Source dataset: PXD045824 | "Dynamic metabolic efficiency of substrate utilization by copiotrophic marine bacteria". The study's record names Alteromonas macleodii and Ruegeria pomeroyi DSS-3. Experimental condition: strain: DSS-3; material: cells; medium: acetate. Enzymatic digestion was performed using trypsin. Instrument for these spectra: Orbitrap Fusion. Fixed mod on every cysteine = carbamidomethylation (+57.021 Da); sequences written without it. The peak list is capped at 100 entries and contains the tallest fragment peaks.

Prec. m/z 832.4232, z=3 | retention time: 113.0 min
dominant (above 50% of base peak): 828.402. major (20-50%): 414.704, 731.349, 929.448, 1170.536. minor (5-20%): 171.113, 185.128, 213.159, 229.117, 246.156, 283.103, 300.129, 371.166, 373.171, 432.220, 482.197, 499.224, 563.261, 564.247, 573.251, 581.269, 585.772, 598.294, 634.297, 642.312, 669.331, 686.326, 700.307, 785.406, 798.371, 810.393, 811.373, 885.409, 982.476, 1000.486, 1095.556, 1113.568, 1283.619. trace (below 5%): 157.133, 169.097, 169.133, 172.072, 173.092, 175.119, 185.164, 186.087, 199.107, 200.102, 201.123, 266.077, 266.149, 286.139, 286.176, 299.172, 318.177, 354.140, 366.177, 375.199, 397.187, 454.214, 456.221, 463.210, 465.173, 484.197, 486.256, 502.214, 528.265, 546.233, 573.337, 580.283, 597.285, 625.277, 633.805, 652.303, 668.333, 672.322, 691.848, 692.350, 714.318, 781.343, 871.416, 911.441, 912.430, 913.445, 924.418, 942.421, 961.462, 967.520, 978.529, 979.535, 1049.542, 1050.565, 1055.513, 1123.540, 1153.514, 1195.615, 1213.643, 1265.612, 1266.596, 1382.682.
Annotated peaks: y3 +NGK at 318.177 | y4 +G at 375.199 | y5 +G at 432.220 | y6 +M at 563.261 | y7 +A at 634.297 | y8 +P at 731.349 | y8^2 at 366.177 | y9 +P at 828.402 | y9^2 at 414.704 | y10 +T at 929.448 | y11 +A at 1000.486 | y12 +L at 1113.568 | b2 +NG at 172.072 | b3 +Q at 300.129 | b4 +A at 371.166 | b5 +Q at 499.224 | b6 +V at 598.294 | b7 +A at 669.331 | b8 +E at 798.371 | b9 +S at 885.409 | b10 +G at 942.421 | b11 +L at 1055.513 | b12 +D at 1170.536 | b13 +L at 1283.619 | b14 +V at 1382.682 | y6-17 at 546.233 | y8-17 at 714.318 | y9-17 at 811.373 | y10-18 at 911.441 | y10-17 at 912.430 | y10-18^2 at 456.221 | y11-18 at 982.476 | y12-18 at 1095.556 | y13-17 at 1195.615 | b3-17 at 283.103 | b4-17 at 354.140 | b5-17 at 482.197 | b6-18 at 580.283 | b6-17 at 581.269 | b7-17 at 652.303 | b8-17 at 781.343 | b10-18 at 924.418 | b12-17 at 1153.514 | b13-18 at 1265.612 | b13-17 at 1266.596 | LA-28 internal at 157.133 | PA internal at 169.097 | VA internal at 171.113 | AT internal at 173.092 | LA internal at 185.128 | LV-28 internal at 185.164 | GQ internal at 186.087 | TP internal at 199.107 | QA internal at 200.102 | LD-28 internal at 201.123 | LV internal at 213.159 | LD internal at 229.117 | PPA internal at 266.149 | GLD internal at 286.139 | LAT internal at 286.176 | AQV internal at 299.172 | SGLD internal at 373.171 | PPAM internal at 397.187 | PPAMG internal at 454.214
Match: NGQAQVAESGLDLVLATPPAMGGNGK
Confidence: high
Next best: none in contention
Molecular formula: C105H175N31O37S | Precursor mass error: -0.3 ppm | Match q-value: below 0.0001 | Species: Ruegeria pomeroyi